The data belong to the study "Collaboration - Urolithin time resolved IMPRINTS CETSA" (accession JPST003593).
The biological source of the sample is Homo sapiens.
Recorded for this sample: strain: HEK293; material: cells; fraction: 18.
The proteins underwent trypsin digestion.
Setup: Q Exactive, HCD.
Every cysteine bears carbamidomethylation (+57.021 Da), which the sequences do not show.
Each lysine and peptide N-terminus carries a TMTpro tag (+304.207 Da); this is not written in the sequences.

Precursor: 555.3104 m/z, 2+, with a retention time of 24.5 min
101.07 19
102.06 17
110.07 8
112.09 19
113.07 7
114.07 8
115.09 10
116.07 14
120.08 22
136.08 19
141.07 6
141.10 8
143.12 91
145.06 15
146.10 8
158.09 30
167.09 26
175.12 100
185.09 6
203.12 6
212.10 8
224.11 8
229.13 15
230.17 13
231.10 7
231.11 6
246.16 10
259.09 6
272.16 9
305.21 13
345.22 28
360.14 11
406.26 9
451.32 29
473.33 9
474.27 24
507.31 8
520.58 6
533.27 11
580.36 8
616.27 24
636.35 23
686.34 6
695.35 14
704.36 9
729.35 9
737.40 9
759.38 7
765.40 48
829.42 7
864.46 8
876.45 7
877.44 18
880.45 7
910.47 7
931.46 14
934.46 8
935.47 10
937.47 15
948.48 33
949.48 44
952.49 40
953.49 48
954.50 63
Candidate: TTEEVAR
Posterior probability: 99%
Modified residues: only the fixed ones
Chemical formula: C40[13C]7H81N11[15N]2O17
Backbone bonds with an ion: 6 of 6
Protein: Nestin (NES, P48681)
Precursor neutral mass: 1108.606 Da
Matched peaks: 175.12 -> y1 +R, 246.16 -> y2 +A, 345.22 -> y3 +V, 474.27 -> y4 +E, 704.36 -> y6 +TE, 406.26 -> b1 +T, 507.31 -> b2 +T, 636.35 -> b3 +E, 765.40 -> b4 +E, 864.46 -> b5 +V, 158.09 -> y1-NH3, 229.13 -> y2-NH3, 686.34 -> y6-H2O, 737.40 -> a4, 360.14 -> int. TEE, 102.06 -> E immonium, 112.09 -> R-NH3 immonium, 305.21 -> intact tag